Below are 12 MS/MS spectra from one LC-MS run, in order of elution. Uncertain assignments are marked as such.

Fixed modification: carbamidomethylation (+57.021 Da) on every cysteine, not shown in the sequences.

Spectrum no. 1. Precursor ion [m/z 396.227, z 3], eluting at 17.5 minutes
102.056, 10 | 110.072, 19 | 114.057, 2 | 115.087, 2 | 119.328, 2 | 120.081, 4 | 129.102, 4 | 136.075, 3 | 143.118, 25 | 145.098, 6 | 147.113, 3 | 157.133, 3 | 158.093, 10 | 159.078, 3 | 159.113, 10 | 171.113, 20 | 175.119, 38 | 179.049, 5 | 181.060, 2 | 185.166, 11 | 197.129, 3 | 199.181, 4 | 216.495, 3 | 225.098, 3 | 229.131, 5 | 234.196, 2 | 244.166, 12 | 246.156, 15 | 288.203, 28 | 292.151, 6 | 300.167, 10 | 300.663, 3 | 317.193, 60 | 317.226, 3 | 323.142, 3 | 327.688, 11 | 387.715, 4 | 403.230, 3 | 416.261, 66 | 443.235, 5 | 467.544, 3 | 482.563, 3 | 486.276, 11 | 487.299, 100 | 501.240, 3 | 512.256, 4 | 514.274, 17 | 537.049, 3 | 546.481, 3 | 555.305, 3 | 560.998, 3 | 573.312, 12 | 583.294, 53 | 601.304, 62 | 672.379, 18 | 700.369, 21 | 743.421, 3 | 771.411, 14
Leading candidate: ARGTGASVAVAAR
Reliability: confident
Competing matches: n/a
Theoretical neutral mass: 1185.6578 Da; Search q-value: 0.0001; Source protein: VPS10 domain-containing receptor SorCS1 (SORCS1, F7A6D9)
Ion assignments: 143.118 = internal VA-CO | 158.093 = y(1)-NH3 | 159.078 = internal GT | 171.113 = internal VA | 175.119 = y(1) | 229.131 = y(2)-NH3 | 246.156 = y(2) | 292.151 = b(7)-H2O^2 | 300.167 = y(3)-NH3 | 317.193 = y(3) | 416.261 = y(4) | 443.235 = b(5) | 486.276 = a(6) | 487.299 = y(5) | 514.274 = b(6) | 573.312 = a(7) | 583.294 = b(7)-H2O | 601.304 = b(7) | 672.379 = a(8) | 700.369 = b(8) | 771.411 = b(9)

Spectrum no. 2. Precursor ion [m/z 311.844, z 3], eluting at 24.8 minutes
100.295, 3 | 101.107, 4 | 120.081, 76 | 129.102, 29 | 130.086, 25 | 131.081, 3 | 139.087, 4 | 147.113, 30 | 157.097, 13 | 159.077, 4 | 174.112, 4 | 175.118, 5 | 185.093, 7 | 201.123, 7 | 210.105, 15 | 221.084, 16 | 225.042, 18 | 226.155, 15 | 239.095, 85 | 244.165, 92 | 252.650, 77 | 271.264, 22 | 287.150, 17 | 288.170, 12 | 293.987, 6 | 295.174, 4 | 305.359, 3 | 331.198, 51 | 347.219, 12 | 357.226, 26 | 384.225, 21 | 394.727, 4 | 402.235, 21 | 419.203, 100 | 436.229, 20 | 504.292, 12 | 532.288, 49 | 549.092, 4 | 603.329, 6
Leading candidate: FRDIASPK
Reliability: confident
Competing matches: n/a
Theoretical neutral mass: 932.5080 Da; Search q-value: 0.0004
Ion assignments: 101.107 = K immonium | 120.081 = F immonium | 129.102 = y(1)-H2O | 130.086 = y(1)-NH3 | 131.081 = internal AS-CO | 147.113 = y(1) | 157.097 = y(3)-H2O^2 | 159.077 = internal AS | 185.093 = internal SP | 210.105 = b(3)^2 | 226.155 = y(2)-H2O | 244.165 = y(2) | 287.150 = b(2)-NH3 | 331.198 = y(3) | 384.225 = y(4)-H2O | 402.235 = y(4) | 419.203 = b(3) | 504.292 = a(4) | 532.288 = b(4) | 603.329 = b(5)

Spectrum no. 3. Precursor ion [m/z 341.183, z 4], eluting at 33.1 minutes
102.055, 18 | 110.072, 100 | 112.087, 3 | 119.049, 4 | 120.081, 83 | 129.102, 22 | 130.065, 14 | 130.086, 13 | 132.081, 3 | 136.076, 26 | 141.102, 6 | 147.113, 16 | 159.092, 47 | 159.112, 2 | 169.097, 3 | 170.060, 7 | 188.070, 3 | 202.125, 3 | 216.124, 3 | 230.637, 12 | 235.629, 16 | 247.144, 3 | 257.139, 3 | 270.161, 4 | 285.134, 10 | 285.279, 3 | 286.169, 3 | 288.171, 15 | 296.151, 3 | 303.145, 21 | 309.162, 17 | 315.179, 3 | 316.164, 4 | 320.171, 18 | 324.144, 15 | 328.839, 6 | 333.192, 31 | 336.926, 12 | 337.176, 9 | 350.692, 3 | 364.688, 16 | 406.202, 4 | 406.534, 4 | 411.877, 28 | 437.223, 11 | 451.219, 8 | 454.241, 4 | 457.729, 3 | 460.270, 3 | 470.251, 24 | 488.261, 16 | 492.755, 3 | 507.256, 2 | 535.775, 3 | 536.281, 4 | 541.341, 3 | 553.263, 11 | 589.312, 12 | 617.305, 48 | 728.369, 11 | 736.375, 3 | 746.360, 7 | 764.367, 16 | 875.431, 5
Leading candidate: KYRPAEFHWK
Reliability: confident
Competing matches: n/a
Theoretical neutral mass: 1360.7040 Da; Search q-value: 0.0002
Ion assignments: 102.055 = E immonium | 110.072 = H immonium | 112.087 = R-NH3 immonium | 120.081 = F immonium | 129.102 = y(1)-H2O | 130.086 = y(1)-NH3 | 136.076 = Y immonium | 141.102 = internal PA-CO | 147.113 = y(1) | 159.092 = W immonium | 169.097 = internal PA | 216.124 = b(3)-NH3^2 | 235.629 = y(3)^2 | 257.139 = internal FH-CO | 285.134 = internal FH | 296.151 = internal HW-CO | 309.162 = y(4)^2 | 315.179 = y(2)-H2O | 316.164 = y(2)-NH3 | 320.171 = internal YR | 324.144 = internal HW | 333.192 = y(2) | 336.926 = prec-NH3^4 | 337.176 = prec-NH3^4 iso1 | 364.688 = b(6)-NH3^2 | 411.877 = y(9)^3 | 454.241 = internal RPAE | 457.729 = y(7)^2 | 470.251 = y(3) | 488.261 = internal YRPA | 535.775 = y(8)^2 | 536.281 = y(8)^2 iso1 | 617.305 = y(9)^2 | 728.369 = b(6)-NH3 | 746.360 = y(5) | 875.431 = b(7)-NH3

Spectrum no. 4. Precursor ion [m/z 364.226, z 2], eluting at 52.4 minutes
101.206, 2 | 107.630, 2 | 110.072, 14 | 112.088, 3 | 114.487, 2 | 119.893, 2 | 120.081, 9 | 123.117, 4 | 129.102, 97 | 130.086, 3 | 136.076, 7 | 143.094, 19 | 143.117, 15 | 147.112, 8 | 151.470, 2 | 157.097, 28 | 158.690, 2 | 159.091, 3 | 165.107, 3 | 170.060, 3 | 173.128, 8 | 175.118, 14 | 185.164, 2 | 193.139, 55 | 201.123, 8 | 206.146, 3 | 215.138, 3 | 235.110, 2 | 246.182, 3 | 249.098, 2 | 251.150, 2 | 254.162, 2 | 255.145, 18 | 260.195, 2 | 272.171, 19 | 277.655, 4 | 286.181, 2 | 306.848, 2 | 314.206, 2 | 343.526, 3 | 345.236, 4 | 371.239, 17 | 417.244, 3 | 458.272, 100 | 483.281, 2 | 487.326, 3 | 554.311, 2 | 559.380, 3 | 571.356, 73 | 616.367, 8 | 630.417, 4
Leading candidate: GVISVPR
Reliability: confident
Competing matches: n/a
Theoretical neutral mass: 726.4388 Da; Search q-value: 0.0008
Ion assignments: 112.088 = R-NH3 immonium | 129.102 = a(2) | 157.097 = b(2) | 173.128 = internal IS-CO | 175.118 = y(1) | 201.123 = internal IS | 254.162 = y(2)-H2O | 255.145 = y(2)-NH3 | 272.171 = y(2) | 286.181 = y(5)^2 | 371.239 = y(3) | 458.272 = y(4) | 571.356 = y(5)

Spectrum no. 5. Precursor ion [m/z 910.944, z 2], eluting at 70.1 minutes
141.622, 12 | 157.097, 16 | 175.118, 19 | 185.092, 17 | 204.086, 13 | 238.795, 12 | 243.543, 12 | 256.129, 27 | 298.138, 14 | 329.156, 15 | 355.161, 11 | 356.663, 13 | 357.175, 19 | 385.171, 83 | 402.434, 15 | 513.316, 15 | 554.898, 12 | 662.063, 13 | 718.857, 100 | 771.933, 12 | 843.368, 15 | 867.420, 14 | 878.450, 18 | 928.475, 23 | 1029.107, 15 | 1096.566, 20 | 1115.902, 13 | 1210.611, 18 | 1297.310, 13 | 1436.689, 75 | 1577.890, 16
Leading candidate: SPAEPEGGPASEGAAGPLAR
Reliability: probable
Competing matches: n/a
Theoretical neutral mass: 1819.8701 Da; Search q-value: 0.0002
Ion assignments: 157.097 = a(2) | 175.118 = y(1) | 185.092 = b(2) | 256.129 = b(3) | 298.138 = internal PAE | 357.175 = a(4) | 385.171 = b(4) | 513.316 = y(5) | 718.857 = y(16)^2 | 867.420 = y(19)^2 | 928.475 = y(10) | 1096.566 = y(12) | 1210.611 = y(14) | 1436.689 = y(16)

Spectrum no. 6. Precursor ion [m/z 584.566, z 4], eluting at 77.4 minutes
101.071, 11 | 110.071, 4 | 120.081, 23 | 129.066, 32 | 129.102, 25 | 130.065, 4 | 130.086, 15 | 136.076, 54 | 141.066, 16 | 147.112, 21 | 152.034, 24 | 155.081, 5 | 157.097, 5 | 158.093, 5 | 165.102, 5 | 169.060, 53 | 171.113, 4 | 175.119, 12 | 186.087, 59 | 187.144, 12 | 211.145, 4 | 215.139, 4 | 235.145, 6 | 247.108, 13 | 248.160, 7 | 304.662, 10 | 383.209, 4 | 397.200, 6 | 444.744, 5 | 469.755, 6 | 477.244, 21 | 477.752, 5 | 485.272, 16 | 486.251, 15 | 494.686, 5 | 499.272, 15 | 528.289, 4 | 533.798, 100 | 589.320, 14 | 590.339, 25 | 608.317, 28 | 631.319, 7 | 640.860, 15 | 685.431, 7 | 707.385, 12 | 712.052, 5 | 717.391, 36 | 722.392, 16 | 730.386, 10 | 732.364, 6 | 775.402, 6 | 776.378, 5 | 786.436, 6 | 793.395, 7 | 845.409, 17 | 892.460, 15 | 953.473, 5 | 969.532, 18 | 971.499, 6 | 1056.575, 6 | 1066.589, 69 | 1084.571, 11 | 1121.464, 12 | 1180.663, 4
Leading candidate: GQPREPQVYTLPPPREELTK
Reliability: probable
Competing matches: n/a
Theoretical neutral mass: 2334.2332 Da; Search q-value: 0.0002
Ion assignments: 101.071 = Q immonium | 129.102 = y(1)-H2O | 130.086 = y(1)-NH3 | 136.076 = Y immonium | 147.112 = y(1) | 158.093 = a(2) | 169.060 = b(2)-NH3 | 186.087 = b(2) | 187.144 = internal TL-CO | 211.145 = internal LP | 215.139 = internal TL | 248.160 = y(2) | 397.200 = b(7)^2 | 485.272 = y(8)^2 | 533.798 = y(9)^2 | 590.339 = y(10)^2 | 608.317 = internal PREPQ | 640.860 = y(11)^2 | 707.385 = internal PREPQV | 717.391 = y(18)^3 | 722.392 = y(12)^2 | 730.386 = b(19)^3 | 793.395 = b(7) | 892.460 = b(8) | 969.532 = y(8) | 1066.589 = y(9)

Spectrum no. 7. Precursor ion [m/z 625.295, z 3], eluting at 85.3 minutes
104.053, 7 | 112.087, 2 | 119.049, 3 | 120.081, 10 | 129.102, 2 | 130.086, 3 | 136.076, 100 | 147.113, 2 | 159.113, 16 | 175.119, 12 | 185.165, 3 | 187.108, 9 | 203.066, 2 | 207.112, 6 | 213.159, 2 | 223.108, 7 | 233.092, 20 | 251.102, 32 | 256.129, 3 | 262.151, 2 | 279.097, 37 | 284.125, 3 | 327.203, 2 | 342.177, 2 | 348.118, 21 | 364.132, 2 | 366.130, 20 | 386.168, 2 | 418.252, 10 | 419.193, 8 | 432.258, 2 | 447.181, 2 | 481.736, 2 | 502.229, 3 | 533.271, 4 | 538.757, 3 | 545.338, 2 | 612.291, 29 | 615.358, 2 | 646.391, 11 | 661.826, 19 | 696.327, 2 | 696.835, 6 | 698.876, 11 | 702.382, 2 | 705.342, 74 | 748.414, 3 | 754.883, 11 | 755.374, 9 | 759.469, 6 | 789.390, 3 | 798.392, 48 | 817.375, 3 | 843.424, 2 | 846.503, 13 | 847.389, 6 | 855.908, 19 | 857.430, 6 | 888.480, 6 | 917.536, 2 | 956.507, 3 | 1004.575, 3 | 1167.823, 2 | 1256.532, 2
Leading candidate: YDSVSVFNGAVSDDSRR
Reliability: confident
Competing matches: n/a
Theoretical neutral mass: 1872.8602 Da; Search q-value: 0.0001
Ion assignments: 112.087 = R-NH3 immonium | 120.081 = F immonium | 136.076 = Y immonium | 159.113 = internal SV-CO | 175.119 = y(1) | 187.108 = internal SV | 203.066 = internal DS | 251.102 = a(2) | 279.097 = b(2) | 342.177 = internal NGAV | 348.118 = b(3)-H2O | 366.130 = b(3) | 418.252 = y(3) | 481.736 = y(9)^2 | 538.757 = y(10)^2 | 612.291 = y(11)^2 | 661.826 = y(12)^2 | 696.835 = y(13)-NH3^2 | 705.342 = y(13)^2 | 754.883 = y(14)^2 | 789.390 = y(15)-H2O^2 | 798.392 = y(15)^2 | 817.375 = y(7)-NH3 | 847.389 = y(16)-NH3^2 | 855.908 = y(16)^2

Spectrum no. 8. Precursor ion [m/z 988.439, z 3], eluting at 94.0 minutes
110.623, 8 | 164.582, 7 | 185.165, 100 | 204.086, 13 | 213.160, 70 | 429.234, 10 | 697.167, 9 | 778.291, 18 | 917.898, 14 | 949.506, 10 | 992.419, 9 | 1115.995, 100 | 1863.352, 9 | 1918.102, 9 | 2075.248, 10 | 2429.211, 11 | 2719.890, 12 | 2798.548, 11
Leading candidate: LVESSGCPALDCPESQQITLSHSCCK
Reliability: possible
Competing matches: n/a
Ion assignments: 185.165 = a(2) | 213.160 = b(2) | 429.234 = b(4) | 778.291 = y(6) | 917.898 = y(15)^2 | 992.419 = y(8) | 1115.995 = y(19)^2

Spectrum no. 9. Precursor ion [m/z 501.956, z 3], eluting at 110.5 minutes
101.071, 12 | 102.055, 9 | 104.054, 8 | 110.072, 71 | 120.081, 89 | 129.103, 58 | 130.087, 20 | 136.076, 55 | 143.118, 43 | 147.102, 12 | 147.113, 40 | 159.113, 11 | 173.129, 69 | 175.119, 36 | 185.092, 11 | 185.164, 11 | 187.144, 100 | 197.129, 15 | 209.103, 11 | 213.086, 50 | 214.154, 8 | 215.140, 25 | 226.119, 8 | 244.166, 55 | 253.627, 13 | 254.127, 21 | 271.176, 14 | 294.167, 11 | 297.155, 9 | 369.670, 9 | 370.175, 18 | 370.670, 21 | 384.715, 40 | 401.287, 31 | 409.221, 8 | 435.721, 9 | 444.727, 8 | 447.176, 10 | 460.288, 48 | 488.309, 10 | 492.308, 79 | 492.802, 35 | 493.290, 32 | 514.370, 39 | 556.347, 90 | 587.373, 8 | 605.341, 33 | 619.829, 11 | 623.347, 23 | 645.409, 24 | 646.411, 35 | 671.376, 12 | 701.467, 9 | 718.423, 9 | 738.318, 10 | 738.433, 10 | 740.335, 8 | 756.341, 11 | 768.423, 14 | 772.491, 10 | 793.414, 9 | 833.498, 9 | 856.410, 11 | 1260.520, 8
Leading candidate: TLAHLSLPDPQALK
Reliability: probable
Competing matches: n/a
Theoretical neutral mass: 1502.8457 Da; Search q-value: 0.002
Ion assignments: 101.071 = Q immonium | 110.072 = H immonium | 129.103 = y(1)-H2O | 130.087 = y(1)-NH3 | 147.113 = y(1) | 187.144 = a(2) | 197.129 = b(2)-H2O | 215.140 = b(2) | 297.155 = internal PQA | 384.715 = y(7)^2 | 409.221 = internal AHLS | 556.347 = y(5) | 605.341 = b(6)-H2O | 623.347 = b(6) | 671.376 = y(6) | 718.423 = b(7)-H2O | 768.423 = y(7) | 833.498 = b(8)
Likely also present: RHPDYSVMLLLR, 3+, precursor 500.61. Ions: 175.119 = y(1) | 294.167 = b(2) | 401.287 = y(3) | 514.370 = y(4) | 645.409 = y(5) | 756.341 = b(6)

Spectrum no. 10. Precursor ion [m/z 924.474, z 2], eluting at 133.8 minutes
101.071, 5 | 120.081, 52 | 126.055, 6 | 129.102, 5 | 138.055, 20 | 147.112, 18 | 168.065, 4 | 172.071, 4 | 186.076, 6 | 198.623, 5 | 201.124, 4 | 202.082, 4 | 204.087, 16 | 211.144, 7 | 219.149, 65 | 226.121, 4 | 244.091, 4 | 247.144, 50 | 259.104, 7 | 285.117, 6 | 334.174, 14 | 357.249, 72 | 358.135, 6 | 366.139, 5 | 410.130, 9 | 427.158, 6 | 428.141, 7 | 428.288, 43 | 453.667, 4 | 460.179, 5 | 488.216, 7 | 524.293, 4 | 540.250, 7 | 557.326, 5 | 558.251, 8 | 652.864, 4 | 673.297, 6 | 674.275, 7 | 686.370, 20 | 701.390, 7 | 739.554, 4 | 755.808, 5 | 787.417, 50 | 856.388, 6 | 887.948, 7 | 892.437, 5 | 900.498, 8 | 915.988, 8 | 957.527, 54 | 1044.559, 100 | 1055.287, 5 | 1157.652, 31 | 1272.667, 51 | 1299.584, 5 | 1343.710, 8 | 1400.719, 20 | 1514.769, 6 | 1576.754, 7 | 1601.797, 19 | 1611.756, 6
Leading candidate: VFSNGADLSGITEEAPLK
Reliability: confident
Competing matches: n/a
Theoretical neutral mass: 1846.9313 Da; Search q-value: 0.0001
Ion assignments: 120.081 = F immonium | 129.102 = y(1)-H2O | 147.112 = y(1) | 172.071 = internal NG | 201.124 = internal LS | 202.082 = internal SN | 211.144 = internal PL | 219.149 = a(2) | 244.091 = internal GAD | 247.144 = b(2) | 259.104 = internal SNG | 334.174 = b(3) | 357.249 = y(3) | 358.135 = internal NGAD | 428.288 = y(4) | 488.216 = b(5)-NH3 | 557.326 = y(5) | 673.297 = b(7)-H2O | 674.275 = b(7)-NH3 | 686.370 = y(6) | 787.417 = y(7) | 900.498 = y(8) | 957.527 = y(9) | 1044.559 = y(10) | 1157.652 = y(11) | 1272.667 = y(12) | 1343.710 = y(13) | 1400.719 = y(14) | 1514.769 = y(15) | 1601.797 = y(16)

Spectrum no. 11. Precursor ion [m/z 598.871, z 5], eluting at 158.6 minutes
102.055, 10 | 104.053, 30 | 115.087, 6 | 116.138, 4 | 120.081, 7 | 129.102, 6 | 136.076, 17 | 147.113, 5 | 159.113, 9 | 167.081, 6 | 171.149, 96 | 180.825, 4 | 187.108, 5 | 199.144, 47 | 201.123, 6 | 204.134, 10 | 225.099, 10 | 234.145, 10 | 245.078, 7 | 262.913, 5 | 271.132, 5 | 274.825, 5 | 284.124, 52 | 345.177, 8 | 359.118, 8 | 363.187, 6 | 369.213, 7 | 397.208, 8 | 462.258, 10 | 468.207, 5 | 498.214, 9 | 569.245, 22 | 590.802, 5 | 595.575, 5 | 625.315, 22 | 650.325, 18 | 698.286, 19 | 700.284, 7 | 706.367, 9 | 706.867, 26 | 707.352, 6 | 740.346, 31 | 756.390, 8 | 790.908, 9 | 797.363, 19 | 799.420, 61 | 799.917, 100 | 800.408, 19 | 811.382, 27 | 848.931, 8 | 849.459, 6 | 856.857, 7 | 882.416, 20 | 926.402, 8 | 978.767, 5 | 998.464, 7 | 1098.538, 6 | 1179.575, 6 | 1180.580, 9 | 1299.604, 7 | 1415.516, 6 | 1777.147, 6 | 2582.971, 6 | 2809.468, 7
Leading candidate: SHCLAEVENDEMPADLPSLAADYVESK
Reliability: probable
Competing matches: n/a
Theoretical neutral mass: 2989.3321 Da; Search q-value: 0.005
Ion assignments: 102.055 = E immonium | 104.053 = M immonium | 129.102 = y(1)-H2O | 136.076 = Y immonium | 147.113 = y(1) | 225.099 = b(2) | 234.145 = y(2) | 284.124 = internal PAD | 345.177 = y(3)-H2O | 359.118 = internal END | 363.187 = y(3) | 369.213 = internal PSLA | 397.208 = internal PADL | 462.258 = y(4) | 498.214 = b(4) | 569.245 = b(5) | 625.315 = y(5) | 698.286 = b(6) | 740.346 = y(6) | 797.363 = b(7) | 811.382 = y(7) | 882.416 = y(8) | 926.402 = b(8) | 1179.575 = y(11) | 1180.580 = y(11) iso1

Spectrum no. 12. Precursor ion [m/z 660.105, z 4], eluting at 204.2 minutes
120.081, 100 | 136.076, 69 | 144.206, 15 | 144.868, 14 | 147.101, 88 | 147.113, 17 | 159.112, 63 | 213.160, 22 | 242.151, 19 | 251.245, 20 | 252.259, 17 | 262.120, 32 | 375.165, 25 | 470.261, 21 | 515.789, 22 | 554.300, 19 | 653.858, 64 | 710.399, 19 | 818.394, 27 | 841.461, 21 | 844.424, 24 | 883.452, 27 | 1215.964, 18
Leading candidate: LQDIPYNIFNLPNLVELSVGHNK
Reliability: probable
Competing matches: n/a
Theoretical neutral mass: 2636.3962 Da; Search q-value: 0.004
Ion assignments: 120.081 = F immonium | 136.076 = Y immonium | 147.113 = y(1) | 213.160 = internal LV | 242.151 = b(2) | 262.120 = internal FN | 375.165 = internal PYN | 470.261 = b(4) | 554.300 = y(5) | 653.858 = y(12)^2 | 710.399 = y(13)^2 | 844.424 = b(7) | 883.452 = y(8)

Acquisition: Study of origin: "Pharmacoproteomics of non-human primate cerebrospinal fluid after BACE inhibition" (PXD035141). The sample derives from Macaca mulatta. Pharmacoproteomics of rhesus macaque cerebrospinal fluid after a single oral dose of the BACE inhibitor MBI-4 or vehicle, to find in vivo BACE1 substrates. CSF was sampled before dosing and at 12 and 24 h after dosing, with three animals per dose level. Recorded for this sample: material: cerebrospinal fluid. The protein sample was treated with trypsin for digestion. For these measurements the instrument was Q Exactive and fragmentation was done by HCD.